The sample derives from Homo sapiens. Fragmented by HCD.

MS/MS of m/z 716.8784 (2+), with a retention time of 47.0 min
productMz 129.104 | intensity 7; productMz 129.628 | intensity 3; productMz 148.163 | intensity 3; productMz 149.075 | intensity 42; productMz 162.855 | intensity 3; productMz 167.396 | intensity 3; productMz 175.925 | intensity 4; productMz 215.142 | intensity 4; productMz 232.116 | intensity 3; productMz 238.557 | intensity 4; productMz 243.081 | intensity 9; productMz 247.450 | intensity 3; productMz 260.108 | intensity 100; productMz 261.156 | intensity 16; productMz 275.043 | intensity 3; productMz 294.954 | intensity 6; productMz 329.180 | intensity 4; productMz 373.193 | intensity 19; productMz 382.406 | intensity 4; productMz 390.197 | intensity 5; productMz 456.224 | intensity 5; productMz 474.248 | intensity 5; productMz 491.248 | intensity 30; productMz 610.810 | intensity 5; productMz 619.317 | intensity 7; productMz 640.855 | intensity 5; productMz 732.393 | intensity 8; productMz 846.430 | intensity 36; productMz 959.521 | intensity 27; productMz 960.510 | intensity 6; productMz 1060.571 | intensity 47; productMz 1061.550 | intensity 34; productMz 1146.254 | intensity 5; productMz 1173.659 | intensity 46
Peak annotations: y1-H2O at 129.104 | int LT at 215.142 | a2 at 232.116 | b2-NH3 at 243.081 | b2 at 260.108 | y2 at 261.156 | b3 at 373.193 | y3 at 390.197 | b4-H2O at 456.224 | y4 at 491.248 | y6 at 732.393 | y7 at 846.430 | y8 at 959.521 | y9 at 1060.571 | y10 at 1173.659
Candidates, best first:
1) MQLTLNLQTENK - 99%
PTMs: none; Elemental formula: C60H105N17O21S; Calculated monoisotopic mass: 1431.7392 Da; Mass error: +2.2 ppm; Backbone bonds with an ion: 8 of 11; From protein: NEDD4-like E3 ubiquitin-protein ligase WWP2 (WWP2, O00308); Residues: 117-128; Order not shown by the fragments: M1-Q2, L7-Q8, N11-K12